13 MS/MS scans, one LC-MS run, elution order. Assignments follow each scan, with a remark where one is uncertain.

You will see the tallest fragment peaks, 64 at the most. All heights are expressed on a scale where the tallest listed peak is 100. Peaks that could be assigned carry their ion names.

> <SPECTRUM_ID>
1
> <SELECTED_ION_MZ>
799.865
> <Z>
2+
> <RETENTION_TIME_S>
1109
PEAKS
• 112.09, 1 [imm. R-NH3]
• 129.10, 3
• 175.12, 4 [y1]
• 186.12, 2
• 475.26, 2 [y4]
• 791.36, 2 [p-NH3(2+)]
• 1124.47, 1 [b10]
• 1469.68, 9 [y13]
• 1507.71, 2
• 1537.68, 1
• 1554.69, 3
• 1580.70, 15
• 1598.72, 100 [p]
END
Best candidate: EAGKAEQVC[Carbamidomethyl]EAQTR + a sodium ion in place of a proton (+21.982 Da) (site open) (0.40)

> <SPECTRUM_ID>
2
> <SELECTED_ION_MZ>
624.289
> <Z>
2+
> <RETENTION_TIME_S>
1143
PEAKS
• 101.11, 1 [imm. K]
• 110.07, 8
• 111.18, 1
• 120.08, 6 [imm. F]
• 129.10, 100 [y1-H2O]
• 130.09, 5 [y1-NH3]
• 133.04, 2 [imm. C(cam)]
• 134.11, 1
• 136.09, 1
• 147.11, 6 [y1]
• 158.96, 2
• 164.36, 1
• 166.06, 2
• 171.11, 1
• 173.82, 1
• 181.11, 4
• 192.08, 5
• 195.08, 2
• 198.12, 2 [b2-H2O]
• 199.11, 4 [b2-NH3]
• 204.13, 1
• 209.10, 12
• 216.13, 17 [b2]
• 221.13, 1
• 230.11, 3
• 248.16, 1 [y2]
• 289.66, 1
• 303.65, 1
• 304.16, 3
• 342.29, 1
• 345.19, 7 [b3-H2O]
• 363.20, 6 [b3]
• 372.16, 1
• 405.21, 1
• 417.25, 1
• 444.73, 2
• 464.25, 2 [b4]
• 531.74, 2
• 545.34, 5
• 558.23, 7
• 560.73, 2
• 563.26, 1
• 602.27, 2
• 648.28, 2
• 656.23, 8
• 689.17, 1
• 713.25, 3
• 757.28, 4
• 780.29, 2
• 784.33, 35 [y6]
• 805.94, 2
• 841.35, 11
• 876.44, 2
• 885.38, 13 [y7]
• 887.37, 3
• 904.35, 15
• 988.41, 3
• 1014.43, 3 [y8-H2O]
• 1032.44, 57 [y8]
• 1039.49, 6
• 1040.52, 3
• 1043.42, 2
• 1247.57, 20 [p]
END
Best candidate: SKFTPEQC[Carbamidomethyl]TK, carrying a sodium ion in place of a proton (+21.982 Da) at an undetermined site (0.90)

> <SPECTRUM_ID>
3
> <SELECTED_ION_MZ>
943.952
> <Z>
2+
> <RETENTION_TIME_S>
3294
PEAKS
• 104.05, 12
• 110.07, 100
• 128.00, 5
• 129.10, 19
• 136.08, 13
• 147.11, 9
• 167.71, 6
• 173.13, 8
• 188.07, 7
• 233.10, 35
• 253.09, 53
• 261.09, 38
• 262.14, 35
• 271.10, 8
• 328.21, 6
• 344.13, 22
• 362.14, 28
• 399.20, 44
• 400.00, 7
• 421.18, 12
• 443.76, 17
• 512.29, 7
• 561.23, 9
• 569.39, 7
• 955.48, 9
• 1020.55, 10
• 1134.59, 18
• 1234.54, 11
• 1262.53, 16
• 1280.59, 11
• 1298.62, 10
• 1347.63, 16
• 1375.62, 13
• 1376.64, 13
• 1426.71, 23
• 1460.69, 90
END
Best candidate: no reliable match

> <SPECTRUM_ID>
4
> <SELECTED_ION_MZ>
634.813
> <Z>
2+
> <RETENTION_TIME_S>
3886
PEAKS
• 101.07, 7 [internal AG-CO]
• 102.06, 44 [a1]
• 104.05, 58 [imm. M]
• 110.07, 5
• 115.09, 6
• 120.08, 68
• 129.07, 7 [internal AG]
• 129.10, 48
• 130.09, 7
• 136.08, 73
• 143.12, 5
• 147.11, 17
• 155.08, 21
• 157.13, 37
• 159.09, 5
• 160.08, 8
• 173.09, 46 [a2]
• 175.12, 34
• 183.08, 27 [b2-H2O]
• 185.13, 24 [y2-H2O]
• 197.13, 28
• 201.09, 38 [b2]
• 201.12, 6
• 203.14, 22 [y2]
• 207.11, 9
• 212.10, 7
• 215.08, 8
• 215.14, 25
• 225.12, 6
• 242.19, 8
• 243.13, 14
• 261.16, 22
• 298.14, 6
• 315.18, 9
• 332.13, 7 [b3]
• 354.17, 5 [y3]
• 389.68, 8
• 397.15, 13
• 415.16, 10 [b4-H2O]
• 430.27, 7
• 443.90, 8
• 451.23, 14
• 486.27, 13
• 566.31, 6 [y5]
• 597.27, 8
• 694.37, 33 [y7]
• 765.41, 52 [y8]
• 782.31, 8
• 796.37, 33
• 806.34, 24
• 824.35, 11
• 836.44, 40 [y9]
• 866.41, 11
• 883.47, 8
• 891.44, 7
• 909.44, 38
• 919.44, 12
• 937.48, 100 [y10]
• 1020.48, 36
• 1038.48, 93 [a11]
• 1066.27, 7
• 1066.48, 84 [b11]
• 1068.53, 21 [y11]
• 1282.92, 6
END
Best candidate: EAMTAAGAVIEIA with a sodium ion in place of a proton (+21.982 Da) (unlocalised) (0.90)

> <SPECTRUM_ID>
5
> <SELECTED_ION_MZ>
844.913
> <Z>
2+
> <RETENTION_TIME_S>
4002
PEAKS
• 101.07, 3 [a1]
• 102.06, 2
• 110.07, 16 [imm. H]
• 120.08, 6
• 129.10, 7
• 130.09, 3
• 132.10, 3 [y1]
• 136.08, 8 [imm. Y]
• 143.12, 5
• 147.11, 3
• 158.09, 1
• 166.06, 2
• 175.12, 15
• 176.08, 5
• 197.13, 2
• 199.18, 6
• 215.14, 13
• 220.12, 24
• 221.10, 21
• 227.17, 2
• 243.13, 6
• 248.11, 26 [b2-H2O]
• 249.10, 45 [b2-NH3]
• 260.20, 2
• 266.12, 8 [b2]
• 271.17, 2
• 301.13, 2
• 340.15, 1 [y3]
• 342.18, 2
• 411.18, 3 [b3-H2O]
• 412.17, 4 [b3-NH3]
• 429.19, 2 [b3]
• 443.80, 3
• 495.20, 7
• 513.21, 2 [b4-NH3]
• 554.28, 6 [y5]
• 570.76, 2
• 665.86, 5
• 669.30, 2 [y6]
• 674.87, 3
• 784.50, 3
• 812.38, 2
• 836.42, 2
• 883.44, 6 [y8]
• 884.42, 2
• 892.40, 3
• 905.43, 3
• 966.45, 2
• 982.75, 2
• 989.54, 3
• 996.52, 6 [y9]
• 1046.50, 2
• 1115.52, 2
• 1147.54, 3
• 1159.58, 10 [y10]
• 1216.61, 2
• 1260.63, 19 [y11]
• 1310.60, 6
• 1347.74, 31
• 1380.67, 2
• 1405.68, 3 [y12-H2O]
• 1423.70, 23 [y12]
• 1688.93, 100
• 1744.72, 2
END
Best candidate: QHYTYLTIDTIEGI with a sodium ion in place of a proton (+21.982 Da); the site is not settled (0.90)

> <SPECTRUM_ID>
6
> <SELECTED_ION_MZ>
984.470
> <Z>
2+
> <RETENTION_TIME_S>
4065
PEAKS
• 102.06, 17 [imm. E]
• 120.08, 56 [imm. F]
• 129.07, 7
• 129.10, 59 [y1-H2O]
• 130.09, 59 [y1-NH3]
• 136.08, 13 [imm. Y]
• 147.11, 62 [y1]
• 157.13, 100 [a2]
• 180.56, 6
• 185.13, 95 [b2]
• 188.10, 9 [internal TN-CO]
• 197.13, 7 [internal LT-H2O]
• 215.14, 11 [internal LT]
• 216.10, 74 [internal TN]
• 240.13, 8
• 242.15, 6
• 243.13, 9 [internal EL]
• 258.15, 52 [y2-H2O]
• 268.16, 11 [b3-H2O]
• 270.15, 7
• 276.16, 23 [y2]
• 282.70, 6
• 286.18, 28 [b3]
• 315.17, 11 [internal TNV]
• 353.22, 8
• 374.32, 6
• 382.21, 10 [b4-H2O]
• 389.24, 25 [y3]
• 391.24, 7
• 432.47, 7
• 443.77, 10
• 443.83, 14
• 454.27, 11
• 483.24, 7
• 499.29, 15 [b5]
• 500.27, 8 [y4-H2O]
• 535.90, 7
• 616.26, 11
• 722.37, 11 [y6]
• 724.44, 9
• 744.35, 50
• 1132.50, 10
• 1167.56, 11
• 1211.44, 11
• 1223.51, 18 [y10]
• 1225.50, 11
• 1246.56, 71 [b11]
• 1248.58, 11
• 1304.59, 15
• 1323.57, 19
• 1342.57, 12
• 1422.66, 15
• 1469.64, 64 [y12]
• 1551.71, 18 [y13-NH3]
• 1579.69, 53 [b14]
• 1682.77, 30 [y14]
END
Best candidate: ALTNVFVNSYDGFELEK with a sodium ion in place of a proton (+21.982 Da) (unlocalised) (0.90)

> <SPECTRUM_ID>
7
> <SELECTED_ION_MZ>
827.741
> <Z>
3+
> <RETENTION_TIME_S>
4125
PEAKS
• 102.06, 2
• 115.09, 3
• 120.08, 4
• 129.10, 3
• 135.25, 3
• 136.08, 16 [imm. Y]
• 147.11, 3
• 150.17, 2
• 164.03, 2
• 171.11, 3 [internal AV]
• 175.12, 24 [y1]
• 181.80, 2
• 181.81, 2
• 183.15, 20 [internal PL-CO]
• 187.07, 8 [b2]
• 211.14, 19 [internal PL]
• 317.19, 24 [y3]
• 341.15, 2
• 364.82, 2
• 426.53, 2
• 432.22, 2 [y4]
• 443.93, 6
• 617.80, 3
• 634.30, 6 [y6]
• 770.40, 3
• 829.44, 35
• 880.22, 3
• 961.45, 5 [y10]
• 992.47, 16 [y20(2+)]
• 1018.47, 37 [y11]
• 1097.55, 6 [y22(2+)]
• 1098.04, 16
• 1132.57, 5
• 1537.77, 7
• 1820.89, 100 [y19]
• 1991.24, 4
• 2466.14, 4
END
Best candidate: ADTPLYPADTIAVIGGGNVAMDAAR + a sodium ion in place of a proton (+21.982 Da) (site open) (0.40)

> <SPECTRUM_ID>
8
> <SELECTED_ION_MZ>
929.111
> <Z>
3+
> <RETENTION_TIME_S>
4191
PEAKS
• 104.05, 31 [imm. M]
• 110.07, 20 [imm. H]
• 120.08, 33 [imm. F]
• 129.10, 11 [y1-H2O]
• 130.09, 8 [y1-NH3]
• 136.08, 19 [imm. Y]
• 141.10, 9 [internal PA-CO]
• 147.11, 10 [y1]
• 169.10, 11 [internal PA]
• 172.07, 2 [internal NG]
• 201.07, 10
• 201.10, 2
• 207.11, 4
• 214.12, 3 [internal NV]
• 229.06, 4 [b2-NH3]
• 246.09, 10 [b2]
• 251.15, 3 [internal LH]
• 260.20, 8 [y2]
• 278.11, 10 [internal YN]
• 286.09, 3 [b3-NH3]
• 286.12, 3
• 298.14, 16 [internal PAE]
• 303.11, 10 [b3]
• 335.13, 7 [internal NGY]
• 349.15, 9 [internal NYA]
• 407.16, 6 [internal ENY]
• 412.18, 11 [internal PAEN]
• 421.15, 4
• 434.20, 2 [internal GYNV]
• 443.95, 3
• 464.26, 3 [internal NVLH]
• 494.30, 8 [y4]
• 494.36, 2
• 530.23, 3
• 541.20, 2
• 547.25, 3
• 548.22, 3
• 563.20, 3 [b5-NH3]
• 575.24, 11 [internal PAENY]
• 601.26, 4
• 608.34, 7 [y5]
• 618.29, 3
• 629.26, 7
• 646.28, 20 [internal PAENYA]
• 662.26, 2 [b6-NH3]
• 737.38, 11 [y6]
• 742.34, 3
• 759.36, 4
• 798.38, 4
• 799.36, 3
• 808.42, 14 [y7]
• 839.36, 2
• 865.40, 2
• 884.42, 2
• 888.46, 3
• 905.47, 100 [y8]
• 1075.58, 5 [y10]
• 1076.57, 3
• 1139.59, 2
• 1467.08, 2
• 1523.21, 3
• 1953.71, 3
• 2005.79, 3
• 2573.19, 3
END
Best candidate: MNGYNVLHPMGYDAFGLPAENYAIK (0.85)
Bonds covered: 10 of 24; Residues the ladder does not order: M1-N2, Y4-F15, G16-L17, Y22-A23

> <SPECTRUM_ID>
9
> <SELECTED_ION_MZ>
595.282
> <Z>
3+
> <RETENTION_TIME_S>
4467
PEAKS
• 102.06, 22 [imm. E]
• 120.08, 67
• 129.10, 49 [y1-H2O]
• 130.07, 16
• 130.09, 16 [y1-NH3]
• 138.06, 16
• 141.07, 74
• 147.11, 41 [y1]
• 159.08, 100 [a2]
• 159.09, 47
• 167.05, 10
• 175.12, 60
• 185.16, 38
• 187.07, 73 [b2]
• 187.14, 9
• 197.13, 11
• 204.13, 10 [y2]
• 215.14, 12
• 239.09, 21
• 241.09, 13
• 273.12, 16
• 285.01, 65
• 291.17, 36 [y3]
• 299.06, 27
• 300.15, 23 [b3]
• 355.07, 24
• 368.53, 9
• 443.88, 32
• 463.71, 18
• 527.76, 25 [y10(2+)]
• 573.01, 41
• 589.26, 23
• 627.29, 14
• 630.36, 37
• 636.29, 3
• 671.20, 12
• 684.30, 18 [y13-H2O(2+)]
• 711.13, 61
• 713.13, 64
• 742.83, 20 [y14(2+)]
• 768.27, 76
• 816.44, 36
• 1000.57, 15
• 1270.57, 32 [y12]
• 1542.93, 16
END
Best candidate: GELVDTDALVEALESGK with a calcium ion in place of two protons (+37.947 Da); the site is not settled (0.40)

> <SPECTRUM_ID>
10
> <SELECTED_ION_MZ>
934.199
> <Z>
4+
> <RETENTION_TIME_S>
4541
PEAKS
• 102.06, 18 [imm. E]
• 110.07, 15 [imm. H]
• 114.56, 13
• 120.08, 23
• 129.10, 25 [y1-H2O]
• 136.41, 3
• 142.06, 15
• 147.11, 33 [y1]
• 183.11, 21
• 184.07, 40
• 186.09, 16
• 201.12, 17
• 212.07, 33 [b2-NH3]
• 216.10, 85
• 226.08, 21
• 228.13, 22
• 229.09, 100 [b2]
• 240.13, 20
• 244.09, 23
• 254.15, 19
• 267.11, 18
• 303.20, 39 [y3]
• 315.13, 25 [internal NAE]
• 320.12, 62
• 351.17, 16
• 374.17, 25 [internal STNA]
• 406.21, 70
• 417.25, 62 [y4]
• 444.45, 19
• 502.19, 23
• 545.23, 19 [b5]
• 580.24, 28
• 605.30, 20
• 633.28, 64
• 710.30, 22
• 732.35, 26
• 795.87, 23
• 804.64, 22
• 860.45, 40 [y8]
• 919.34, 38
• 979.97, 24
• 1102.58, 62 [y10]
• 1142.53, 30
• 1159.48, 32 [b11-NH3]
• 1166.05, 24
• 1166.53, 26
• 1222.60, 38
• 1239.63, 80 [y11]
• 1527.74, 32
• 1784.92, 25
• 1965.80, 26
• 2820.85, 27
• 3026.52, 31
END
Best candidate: NNTNTMNEVGTILSTNAEETASSIHQ[Deamidated]ISENINGVK picked at isotope +2 (0.85)
Bonds covered: 8 of 34; Residues the ladder does not order: T3-T5, M6-I24, Q26-I27, S28-I31, G33-V34

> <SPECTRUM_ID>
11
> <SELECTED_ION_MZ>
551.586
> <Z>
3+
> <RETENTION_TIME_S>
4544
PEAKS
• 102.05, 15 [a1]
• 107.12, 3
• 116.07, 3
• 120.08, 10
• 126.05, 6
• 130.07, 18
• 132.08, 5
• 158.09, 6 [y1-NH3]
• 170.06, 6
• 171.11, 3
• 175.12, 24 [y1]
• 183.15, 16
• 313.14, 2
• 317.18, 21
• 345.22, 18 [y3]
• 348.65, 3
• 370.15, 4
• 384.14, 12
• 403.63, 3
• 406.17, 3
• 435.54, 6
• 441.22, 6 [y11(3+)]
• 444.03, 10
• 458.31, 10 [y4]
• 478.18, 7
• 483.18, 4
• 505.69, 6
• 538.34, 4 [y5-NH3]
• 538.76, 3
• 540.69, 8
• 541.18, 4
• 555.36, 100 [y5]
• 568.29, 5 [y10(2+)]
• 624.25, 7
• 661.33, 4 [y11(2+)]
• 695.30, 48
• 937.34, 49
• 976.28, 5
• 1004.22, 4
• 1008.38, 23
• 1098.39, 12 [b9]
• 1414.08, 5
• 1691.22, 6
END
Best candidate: ESDWGWAIDPIGLR plus a calcium ion in place of two protons (+37.947 Da), site not determined (0.40)

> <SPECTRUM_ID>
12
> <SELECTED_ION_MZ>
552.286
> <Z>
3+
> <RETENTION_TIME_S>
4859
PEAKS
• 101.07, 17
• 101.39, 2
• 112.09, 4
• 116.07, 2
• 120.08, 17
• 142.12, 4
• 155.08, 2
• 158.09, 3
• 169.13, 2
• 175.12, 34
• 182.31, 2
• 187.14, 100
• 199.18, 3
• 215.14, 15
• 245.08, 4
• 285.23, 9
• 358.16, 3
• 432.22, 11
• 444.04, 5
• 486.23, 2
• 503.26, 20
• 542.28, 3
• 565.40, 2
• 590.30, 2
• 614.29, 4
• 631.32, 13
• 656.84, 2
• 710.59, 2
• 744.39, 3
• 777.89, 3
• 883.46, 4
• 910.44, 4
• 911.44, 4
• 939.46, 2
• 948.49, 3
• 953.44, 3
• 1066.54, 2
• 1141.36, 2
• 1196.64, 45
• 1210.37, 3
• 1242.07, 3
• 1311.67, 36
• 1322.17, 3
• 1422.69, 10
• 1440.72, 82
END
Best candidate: unknown

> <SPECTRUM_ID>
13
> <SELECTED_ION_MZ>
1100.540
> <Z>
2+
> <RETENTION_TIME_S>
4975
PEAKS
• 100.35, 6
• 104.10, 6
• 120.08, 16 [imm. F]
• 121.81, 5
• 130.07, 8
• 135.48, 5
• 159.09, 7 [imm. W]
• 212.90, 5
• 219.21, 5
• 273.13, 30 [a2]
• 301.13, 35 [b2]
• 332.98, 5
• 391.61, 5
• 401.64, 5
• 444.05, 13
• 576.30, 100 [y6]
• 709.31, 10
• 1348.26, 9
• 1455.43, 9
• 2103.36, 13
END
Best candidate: NWVDFFSVDAESIIPSSASK picked at isotope +1 (0.60)

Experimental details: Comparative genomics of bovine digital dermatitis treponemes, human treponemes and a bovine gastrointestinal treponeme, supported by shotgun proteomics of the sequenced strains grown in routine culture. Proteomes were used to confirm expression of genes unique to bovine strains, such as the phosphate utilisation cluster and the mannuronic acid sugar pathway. Proteolysis: trypsin. These spectra were measured on Q Exactive.